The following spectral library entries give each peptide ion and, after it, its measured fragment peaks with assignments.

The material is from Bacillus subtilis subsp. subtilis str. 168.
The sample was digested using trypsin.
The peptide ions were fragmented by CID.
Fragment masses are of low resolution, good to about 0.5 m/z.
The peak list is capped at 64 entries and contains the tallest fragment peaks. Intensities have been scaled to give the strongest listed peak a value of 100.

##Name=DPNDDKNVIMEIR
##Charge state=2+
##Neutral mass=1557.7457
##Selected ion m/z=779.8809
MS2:
288.25;2 (y(2))
442.18;2 (b(4))
548.40;3 (y(4))
616.72;1
641.56;3
661.38;4 (y(5))
662.34;1 (y(5) iso1)
665.36;1
674.00;7 (y(11)++)
713.86;8
722.50;100 (y(12)++)
723.30;2
735.41;2
748.23;2
749.00;2
757.60;10
760.59;2
761.73;6
762.53;4
763.52;2
767.97;2
770.76;11 (p-H2O++)
771.53;3
874.52;5 (y(7))
875.61;1 (y(7) iso1)
1002.65;3 (y(8))
1016.62;1
1117.79;3 (y(9))
1129.64;2
1232.67;2
1271.71;2 (b(11))
$$$$
ID confidence: 0.99

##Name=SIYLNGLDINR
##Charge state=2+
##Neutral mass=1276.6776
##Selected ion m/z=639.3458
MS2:
214.18;5
240.06;6
289.13;6 (y(2))
303.26;5
364.22;16 (b(3))
387.15;10
402.28;19 (y(3))
460.27;8
477.30;7 (b(4))
478.26;9
493.75;7
516.46;6
517.37;23 (y(4))
530.68;12
532.30;21
539.36;38 (y(9)++)
544.33;6
553.22;6
558.40;26
559.46;7
564.57;5
573.31;12 (b(5)-H2O)
574.35;13 (b(5)-NH3)
575.35;6 (b(5)-NH3 iso1)
591.23;22 (b(5))
604.17;6
607.98;16
618.46;5
621.18;23
622.19;17
627.67;7
630.11;100 (p-H2O++)
630.85;16
669.40;5 (y(6)-H2O)
686.48;22
687.44;34 (y(6))
701.41;6
719.48;9
733.41;9
734.49;6
744.50;6 (b(7)-NH3)
791.47;19
792.55;8
799.57;26
800.56;9
801.51;34 (y(7))
817.49;17
818.47;5
857.43;7
858.56;5
875.53;10
876.51;8 (b(8))
890.56;6
903.53;15
904.53;21
914.57;20 (y(8))
946.68;9
974.56;6
1003.66;15
1060.54;6 (y(9)-NH3)
1063.69;8
1073.53;6
1077.66;26 (y(9))
1104.62;6
$$$$
ID confidence: 0.99